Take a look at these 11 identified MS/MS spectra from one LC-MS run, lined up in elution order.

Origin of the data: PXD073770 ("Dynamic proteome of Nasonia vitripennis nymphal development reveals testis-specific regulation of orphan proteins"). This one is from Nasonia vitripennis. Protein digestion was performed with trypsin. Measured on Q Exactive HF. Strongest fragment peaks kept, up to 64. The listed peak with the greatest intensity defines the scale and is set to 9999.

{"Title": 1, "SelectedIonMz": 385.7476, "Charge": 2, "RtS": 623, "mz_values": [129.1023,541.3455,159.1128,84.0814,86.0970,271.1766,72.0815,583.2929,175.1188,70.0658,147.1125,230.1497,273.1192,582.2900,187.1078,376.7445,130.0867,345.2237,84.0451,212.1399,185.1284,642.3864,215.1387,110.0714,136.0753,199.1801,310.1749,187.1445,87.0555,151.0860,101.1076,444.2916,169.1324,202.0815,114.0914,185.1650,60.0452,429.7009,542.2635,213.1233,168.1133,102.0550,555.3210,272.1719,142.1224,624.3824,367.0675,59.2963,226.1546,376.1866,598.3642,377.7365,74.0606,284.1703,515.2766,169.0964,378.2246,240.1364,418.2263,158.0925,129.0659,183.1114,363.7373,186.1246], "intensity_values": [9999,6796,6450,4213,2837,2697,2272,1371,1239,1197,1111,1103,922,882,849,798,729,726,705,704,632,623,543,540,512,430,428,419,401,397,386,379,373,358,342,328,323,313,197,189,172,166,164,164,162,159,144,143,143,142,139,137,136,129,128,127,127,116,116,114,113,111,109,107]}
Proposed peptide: KTPVAVR (99%)
Labelled peaks:
y5 541.35
immonium K-17 84.08
y5^2+ 271.18
immonium V 72.08
y1 175.12
immonium P 70.07
b2 230.15
precursor-18^2+ 376.74
y3 345.22
b2-18 212.14
y6 642.39
b3-17 310.17
a1 101.11
y4 444.29
b2-17 213.12
y6-18 624.38
immonium T 74.06
y1-17 158.09

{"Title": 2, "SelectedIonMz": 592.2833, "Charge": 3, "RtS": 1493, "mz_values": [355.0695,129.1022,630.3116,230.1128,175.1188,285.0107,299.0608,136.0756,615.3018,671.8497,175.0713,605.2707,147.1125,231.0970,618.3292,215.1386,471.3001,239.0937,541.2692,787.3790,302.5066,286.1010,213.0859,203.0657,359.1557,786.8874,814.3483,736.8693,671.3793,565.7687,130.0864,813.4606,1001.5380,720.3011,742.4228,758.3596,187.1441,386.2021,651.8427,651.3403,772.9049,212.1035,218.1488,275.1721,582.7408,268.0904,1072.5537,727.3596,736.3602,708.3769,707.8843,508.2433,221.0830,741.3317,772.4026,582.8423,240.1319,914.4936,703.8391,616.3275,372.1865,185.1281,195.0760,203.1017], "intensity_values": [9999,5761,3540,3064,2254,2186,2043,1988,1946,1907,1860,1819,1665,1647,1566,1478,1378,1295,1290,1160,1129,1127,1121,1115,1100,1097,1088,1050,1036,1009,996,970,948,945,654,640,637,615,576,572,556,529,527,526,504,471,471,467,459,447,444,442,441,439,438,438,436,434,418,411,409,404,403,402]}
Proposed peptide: DSTEIVDEKQPEEQK (99%)
Labelled peaks:
y1-18 129.10
y5 630.31
y10^2+ 615.30
y11^2+ 671.85
a2 175.07
y1 147.11
b3-18 286.10
b2 203.07
y13^2+ 786.89
y9^2+ 565.77
y1-17 130.09
y6 758.36
y3-18 386.20
y2 275.17
y12-18^2+ 727.36
y12^2+ 736.36
y6-17 741.33
Probable second peptide in the scan: TQEIGTAASTAAAEPAKR [z=3] - y1 175.12, b2 230.11, b3 359.16, y4 471.30, y6 671.38, y7 742.42, y8 813.46, y10 1001.54

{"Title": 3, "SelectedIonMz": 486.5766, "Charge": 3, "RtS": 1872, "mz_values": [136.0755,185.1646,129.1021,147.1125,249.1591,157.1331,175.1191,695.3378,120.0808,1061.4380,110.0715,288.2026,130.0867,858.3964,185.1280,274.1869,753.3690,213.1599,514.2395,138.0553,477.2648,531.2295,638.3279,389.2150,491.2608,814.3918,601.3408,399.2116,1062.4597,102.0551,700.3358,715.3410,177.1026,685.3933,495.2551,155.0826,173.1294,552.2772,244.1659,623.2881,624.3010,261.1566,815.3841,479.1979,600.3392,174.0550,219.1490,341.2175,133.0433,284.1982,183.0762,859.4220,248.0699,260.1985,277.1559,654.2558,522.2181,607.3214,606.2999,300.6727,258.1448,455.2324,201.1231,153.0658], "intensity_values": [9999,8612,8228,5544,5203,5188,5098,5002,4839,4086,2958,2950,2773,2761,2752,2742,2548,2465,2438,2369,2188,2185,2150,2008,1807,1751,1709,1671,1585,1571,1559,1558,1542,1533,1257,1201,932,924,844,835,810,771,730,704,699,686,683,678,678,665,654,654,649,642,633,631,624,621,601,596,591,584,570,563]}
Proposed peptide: VIAISC[+57.0215]NSVDSHR (99%)
Labelled peaks:
a2 185.16
y1 175.12
y9 1061.44
immonium H 110.07
b2 213.16
y4 514.24
y9^2+ 531.23
y7 814.39
y3 399.21
y6 700.34
y11^2+ 623.29
y8-17^2+ 479.20
immonium C(cam) 133.04
b3 284.20
y9-18^2+ 522.22

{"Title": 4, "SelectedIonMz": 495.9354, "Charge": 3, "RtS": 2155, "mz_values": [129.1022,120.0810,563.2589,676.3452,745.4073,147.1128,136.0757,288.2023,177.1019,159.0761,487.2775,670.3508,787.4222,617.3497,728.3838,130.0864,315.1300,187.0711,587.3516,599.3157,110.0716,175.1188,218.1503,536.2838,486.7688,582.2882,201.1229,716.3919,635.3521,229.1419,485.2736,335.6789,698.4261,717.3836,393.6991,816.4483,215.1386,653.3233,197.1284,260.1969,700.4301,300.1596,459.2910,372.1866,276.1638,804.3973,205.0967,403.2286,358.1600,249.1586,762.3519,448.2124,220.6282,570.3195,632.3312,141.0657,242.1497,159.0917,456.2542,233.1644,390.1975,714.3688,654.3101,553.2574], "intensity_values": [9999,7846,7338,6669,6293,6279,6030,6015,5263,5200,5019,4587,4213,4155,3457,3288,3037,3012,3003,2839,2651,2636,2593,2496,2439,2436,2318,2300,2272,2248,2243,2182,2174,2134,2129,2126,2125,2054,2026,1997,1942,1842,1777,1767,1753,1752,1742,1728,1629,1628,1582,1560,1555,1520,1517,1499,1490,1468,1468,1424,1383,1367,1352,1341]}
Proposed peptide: KDQINAAQDELIK (99%)
Labelled peaks:
y1-18 129.10
y6 745.41
y1 147.11
b6 670.35
y5 617.35
y6-17 728.38
y1-17 130.09
b5 599.32
b5-17 582.29
b4 485.27
b6^2+ 335.68
y7 816.45
b6-17 653.32
y2 260.20
b5^2+ 300.16
b3 372.19
internal DEL 358.16
Probable second peptide in the scan: DAQIC[+57.0215]DLR [z=2] - y1 175.12, b2 187.07, y2 288.20, b3 315.13, y3 403.23, y4 563.26, y5 676.35, y6 804.40

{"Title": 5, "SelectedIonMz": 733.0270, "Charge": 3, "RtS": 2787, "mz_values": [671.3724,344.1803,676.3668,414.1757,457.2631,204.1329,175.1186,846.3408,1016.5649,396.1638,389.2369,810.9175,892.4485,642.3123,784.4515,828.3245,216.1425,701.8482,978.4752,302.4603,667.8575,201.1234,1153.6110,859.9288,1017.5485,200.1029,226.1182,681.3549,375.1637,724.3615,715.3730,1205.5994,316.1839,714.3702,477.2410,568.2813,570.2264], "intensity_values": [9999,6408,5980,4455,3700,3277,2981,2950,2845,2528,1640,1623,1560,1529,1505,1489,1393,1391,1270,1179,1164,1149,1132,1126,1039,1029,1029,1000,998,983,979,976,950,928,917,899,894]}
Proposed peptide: EFHYGPDPNNNKIPQLEGK (90%)
Labelled peaks:
y6 671.37
y12^2+ 676.37
b3 414.18
y2 204.13
b7 846.34
b3-18 396.16
y15^2+ 810.92
y16^2+ 892.45
y7 784.45
b7-18 828.32
y12-17^2+ 667.86
internal PQ 226.12
internal PNNNK 568.28

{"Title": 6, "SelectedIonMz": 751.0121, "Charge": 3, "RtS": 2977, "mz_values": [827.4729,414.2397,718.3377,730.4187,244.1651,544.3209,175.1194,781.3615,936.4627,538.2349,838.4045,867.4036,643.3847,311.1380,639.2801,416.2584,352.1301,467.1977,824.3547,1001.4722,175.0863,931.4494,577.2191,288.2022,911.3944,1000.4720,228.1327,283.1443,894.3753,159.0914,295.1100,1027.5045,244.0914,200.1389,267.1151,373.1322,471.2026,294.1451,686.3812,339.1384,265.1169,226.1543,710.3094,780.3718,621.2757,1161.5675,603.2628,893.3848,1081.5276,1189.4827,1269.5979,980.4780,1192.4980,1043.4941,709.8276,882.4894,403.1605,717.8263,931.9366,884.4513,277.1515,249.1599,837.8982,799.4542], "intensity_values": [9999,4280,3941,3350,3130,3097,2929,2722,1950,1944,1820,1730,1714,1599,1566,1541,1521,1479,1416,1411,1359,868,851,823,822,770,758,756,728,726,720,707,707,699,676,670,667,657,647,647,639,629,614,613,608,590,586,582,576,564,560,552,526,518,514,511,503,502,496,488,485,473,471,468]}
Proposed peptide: SSSEWIYESTTLSGNHNNPK (90%)
Labelled peaks:
y2 244.17
y14^2+ 781.36
y8 867.40
b5 577.22
immonium W 159.09
b3-18 244.09
b4-18 373.13
y2-18 226.15
y7 780.37
y10 1081.53
y12 1269.60
y9 980.48
y15^2+ 837.90

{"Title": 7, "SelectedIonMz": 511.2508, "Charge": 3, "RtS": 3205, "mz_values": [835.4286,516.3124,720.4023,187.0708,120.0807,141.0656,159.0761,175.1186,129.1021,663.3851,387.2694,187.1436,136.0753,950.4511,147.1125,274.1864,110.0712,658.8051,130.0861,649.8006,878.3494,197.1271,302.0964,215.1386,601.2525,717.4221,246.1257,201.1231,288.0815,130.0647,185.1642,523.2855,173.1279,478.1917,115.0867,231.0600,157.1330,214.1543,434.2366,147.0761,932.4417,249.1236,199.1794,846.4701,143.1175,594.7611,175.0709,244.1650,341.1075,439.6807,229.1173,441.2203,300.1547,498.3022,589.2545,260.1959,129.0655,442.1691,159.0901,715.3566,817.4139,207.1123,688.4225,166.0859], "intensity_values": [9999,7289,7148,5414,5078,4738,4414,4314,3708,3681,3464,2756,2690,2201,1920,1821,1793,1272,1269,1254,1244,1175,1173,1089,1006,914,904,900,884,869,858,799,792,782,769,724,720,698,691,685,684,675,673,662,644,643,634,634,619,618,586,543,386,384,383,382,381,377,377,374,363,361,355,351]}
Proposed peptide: QLLDALNYC[+57.0215]HER (90%)
Labelled peaks:
y1 175.12
immonium Y 136.08
immonium H 110.07
y6 878.35
y4 601.25
b5-18 523.29
a2 214.15
y6^2+ 439.68
y3 441.22
y9^2+ 589.25

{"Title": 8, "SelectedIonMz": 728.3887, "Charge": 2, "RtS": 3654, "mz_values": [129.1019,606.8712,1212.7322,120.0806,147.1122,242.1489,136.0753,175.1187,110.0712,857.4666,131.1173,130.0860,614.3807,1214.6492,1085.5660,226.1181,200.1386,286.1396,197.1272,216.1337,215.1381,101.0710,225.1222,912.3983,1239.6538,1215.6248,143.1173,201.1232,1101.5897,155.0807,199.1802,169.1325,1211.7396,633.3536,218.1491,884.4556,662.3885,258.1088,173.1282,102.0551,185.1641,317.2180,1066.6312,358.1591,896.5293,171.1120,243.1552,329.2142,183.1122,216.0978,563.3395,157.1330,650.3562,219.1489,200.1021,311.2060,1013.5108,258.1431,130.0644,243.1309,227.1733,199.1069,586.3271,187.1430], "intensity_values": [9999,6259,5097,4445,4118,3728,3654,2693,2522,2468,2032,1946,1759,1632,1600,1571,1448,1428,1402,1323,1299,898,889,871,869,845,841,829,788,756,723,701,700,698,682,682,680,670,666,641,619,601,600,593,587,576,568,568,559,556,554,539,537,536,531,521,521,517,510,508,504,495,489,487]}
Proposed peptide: GAIEDIENPSLAVK (85%); alternatively anything else (15%)
Labelled peaks:
y1-18 129.10
y1 147.11
b3 242.15
y8 857.47
y1-17 130.09
y6 614.38
y10 1085.57
a2 101.07
immonium E 102.06
y3 317.22
internal IED 358.16

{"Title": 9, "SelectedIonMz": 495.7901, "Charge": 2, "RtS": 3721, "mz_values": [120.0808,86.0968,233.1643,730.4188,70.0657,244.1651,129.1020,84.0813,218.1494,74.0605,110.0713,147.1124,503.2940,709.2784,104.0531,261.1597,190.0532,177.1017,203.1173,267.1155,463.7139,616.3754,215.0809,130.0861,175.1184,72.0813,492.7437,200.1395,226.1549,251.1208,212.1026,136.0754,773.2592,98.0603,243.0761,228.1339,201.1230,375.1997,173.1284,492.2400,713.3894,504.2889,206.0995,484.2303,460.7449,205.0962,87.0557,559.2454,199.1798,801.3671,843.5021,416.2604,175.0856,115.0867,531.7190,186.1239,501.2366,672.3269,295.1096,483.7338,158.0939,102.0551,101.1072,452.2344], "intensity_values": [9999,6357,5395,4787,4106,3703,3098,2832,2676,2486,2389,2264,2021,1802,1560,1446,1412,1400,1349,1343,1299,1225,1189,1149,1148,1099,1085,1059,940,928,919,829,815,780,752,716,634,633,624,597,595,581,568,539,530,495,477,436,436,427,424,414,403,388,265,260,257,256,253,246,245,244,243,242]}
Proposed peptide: FLNLSLQR (90%); alternatively LFNLKNNK (5%)
Another sequence also explains some of the peaks.
Labelled peaks, taking the likeliest candidate:
immonium F 120.08
immonium L/I 86.10
a2 233.16
y6 730.42
y4 503.29
b2 261.16
y5 616.38
y1 175.12
b3 375.20
y6-17 713.39
immonium N 87.06
y7 843.50
y3 416.26
y1-17 158.09

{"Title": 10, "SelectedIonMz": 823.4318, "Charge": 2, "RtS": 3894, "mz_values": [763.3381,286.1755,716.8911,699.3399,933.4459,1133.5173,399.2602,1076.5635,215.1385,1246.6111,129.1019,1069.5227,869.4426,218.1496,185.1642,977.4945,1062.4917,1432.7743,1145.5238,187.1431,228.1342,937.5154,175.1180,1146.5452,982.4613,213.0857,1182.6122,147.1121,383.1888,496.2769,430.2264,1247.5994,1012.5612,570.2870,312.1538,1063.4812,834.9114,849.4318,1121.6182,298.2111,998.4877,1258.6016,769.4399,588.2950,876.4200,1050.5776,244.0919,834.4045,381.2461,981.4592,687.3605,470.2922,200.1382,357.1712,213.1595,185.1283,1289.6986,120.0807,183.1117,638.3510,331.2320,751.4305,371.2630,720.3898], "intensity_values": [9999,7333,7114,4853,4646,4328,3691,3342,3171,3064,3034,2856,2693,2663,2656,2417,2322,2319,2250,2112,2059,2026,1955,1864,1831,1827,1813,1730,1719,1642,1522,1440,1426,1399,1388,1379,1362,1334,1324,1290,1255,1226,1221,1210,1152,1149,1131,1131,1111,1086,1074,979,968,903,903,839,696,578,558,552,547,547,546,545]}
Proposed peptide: LNENVVQEM[+15.9949]LELAK (90%)
Labelled peaks:
y9 1076.56
y1-18 129.10
y2 218.15
y8 977.49
b2 228.13
y1 147.11
y9-64 1012.56
b5 570.29
y7 849.43
a2 200.14
b3 357.17
y3 331.23
y6 720.39
Probable second peptide in the scan: TIAIIAEGIPENM[+15.9949]TR [z=2] - y1 175.12, b2 215.14, b3 286.18, b4 399.26, y6 763.34, b8 769.44, y7 876.42, y8 933.45, y9 1062.49, y10 1133.52, y11 1246.61

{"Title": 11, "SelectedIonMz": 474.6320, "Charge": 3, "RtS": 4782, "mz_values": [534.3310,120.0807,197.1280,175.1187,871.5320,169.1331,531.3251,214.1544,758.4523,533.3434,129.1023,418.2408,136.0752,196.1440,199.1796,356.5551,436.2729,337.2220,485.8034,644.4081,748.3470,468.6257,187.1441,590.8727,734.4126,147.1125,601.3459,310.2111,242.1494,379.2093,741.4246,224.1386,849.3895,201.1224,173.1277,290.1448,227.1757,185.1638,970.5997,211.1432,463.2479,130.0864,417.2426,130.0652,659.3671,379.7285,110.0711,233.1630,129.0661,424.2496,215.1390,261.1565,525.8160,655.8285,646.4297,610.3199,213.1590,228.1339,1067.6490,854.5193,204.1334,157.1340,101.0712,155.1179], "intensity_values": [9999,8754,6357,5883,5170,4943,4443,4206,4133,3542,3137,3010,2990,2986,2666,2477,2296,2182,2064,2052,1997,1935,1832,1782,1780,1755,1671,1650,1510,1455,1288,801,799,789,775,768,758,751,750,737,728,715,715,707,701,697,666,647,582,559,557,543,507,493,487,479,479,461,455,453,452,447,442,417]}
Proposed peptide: QILPVLNLLKDR (99%)
Labelled peaks:
y9^2+ 534.33
internal PV 197.13
y1 175.12
y7 871.53
internal PV-28 169.13
y4 531.33
a2 214.15
y6 758.45
b5-18 533.34
y3 418.24
internal IL-28 199.18
y9^3+ 356.56
y7^2+ 436.27
b3-18 337.22
y8^2+ 485.80
y5 644.41
precursor-18^3+ 468.63
y10^2+ 590.87
internal LPV 310.21
b2 242.15
y6-17 741.42
b2-18 224.14
y2 290.14
internal IL 227.18
internal VL-28 185.16
y8 970.60
internal LP 211.14
y6^2+ 379.73
y9-17^2+ 525.82
b6-18 646.43
internal VL 213.16
internal LN 228.13
y9 1067.65
y7-17 854.52
a1 101.07